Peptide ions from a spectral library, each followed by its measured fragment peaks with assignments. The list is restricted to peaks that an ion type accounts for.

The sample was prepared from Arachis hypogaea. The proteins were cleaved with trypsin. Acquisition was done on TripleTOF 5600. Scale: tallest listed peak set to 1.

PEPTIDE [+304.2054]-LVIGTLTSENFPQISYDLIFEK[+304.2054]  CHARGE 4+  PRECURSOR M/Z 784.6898
136.074:0.13 Y immonium
198.123:0.08 int PQ-CO
201.122:0.06 int IS
226.119:0.56 int PQ
305.210:0.16 intact tag
339.201:0.20 int PQI
364.214:0.09 y3++
366.127:0.15 int SYD
390.299:0.07 a1
418.293:0.51 b1
426.230:0.09 int PQIS
451.313:0.65 y1
517.363:0.70 b2
562.341:0.11 y2-H2O
580.357:0.57 y2
630.445:0.40 b3
687.463:0.17 b4
727.430:1.00 y3
770.503:0.28 b5-H2O
788.524:0.30 b5
828.958:0.08 y11++
840.504:0.15 y4
883.582:0.08 b6-H2O
901.602:0.14 b6
1002.658:0.12 b7
1058.567:0.06 y15-H2O++
1068.638:0.06 y6
1071.667:0.06 b8-H2O
1318.712:0.11 y8
1332.768:0.08 b10
1479.829:0.14 b11
Probability correct: 99%

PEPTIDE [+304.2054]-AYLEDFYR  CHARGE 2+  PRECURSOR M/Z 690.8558
136.074:0.12 Y immonium
158.092:0.04 y1-NH3
175.118:0.12 y1
305.212:0.08 intact tag
321.154:0.05 y2-NH3
338.189:0.02 y2
348.253:0.02 a1
376.245:0.15 b1
468.223:0.02 y3-NH3
485.250:0.24 y3
511.320:0.03 a2
539.306:0.05 b2
583.262:0.02 y4-NH3
600.279:0.08 y4
624.394:0.02 a3
652.405:0.03 b3
842.398:0.04 y6
896.459:0.06 b5
1005.468:0.08 y7
1043.537:0.03 b6
1380.703:1.00 parent
Probability correct: 99%